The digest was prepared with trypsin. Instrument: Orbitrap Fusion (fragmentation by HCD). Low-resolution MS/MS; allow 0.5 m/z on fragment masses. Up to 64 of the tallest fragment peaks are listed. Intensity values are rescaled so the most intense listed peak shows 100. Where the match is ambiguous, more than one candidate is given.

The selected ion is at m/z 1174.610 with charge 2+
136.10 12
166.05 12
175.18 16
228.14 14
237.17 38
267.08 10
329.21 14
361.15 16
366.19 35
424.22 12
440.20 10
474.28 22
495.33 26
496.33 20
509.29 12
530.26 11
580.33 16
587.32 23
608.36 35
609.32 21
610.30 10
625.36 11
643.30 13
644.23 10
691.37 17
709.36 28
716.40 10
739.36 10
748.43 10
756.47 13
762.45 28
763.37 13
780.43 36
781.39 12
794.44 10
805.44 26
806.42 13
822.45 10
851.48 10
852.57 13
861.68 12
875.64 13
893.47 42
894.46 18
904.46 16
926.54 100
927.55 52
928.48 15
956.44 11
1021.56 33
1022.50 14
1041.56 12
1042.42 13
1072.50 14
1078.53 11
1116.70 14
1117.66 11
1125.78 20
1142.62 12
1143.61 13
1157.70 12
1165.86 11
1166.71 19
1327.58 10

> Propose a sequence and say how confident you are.
* VHEELTALQGQTDPLEIIADR, probability 99%

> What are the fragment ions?
ion	m/z
y(1)	175.18
y(3)	361.15
y(4)	474.28
y(5)	587.32
y(6)	716.40
y(8)	926.54
y(9)	1041.56
y(10)	1142.62
y(12)	1327.58
b(2)	237.17
b(3)	366.19
b(4)	495.33
b(5)	608.36
b(6)	709.36
b(7)	780.43
b(8)	893.47
b(9)	1021.56
b(10)	1078.53
b(6)-H2O	691.37
b(7)-H2O	762.45
a(5)	580.33
prec-H2O(2+)	1165.86
b(7)-H2O isotope	763.37
b(7) isotope	781.39
b(8) isotope	894.46
y(8) isotope	927.55
b(9) isotope	1022.50

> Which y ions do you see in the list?
y1, y3, y4, y5, y6, y8, y9, y10 and y12.